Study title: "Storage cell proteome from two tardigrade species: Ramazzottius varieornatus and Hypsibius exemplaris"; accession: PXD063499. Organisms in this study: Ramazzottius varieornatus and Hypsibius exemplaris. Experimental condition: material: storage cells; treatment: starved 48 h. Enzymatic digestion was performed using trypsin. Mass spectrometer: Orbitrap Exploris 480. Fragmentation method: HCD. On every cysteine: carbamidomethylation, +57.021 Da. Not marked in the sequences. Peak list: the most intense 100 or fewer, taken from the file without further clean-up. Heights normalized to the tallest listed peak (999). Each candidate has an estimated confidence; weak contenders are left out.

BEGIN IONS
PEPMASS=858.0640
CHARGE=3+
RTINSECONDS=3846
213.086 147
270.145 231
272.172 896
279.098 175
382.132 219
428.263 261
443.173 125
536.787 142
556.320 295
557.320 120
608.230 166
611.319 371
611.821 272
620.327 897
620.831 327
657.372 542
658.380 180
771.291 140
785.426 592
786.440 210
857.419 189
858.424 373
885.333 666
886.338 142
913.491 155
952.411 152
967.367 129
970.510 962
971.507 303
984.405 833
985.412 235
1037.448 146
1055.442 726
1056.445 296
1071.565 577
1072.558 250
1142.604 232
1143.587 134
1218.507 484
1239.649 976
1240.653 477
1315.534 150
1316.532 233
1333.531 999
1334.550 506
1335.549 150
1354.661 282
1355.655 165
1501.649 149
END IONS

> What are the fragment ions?
272.172 (y2 +PR), 428.263 (y4 +GV), 556.320 (y6 +GA), 657.372 (y7 +T), 785.426 (y8 +Q), 913.491 (y9 +Q), 970.510 (y10 +G), 1071.565 (y11 +T), 1142.604 (y12 +A), 1239.649 (y13 +P), 620.327 (y13^2), 1354.661 (y14 +D), 382.132 (b3 +EDH), 608.230 (b5 +PE), 771.291 (b6 +Y), 885.333 (b7 +N), 443.173 (b7^2), 984.405 (b8 +V), 1055.442 (b9 +A), 1218.507 (b10 +Y), 1333.531 (b11 +D), 1501.649 (b13 +PA), 1037.448 (b19^2), 270.145 (y6-NH3^2), 611.319 (y13-H2O^2), 967.367 (b8-NH3), 1315.534 (b11-H2O), 1316.532 (b11-NH3), 213.086 (DP internal), 279.098 (YD internal), 557.320 (y6 13C), 611.821 (y13-H2O^2 13C), 620.831 (y13^2 13C), 658.380 (y7 13C), 886.338 (b7 13C), 971.507 (y10 13C), 985.412 (b8 13C), 1056.445 (b9 13C), 1240.653 (y13 13C), 1355.655 (y14 13C)

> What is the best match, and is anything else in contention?
1. EDHPEYNVAYDPATGQQTGAGVPR: very high

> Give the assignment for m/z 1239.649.
What appears at m/z 1239.649 is y13, namely the last 13 residues (PATGQQTGAGVPR), charge 1+.

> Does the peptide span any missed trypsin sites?
Zero.

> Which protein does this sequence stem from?
Uncharacterized protein (RvY_01599-1, A0A1D1UGX9, Ramazzottius varieornatus), residues 30 to 53.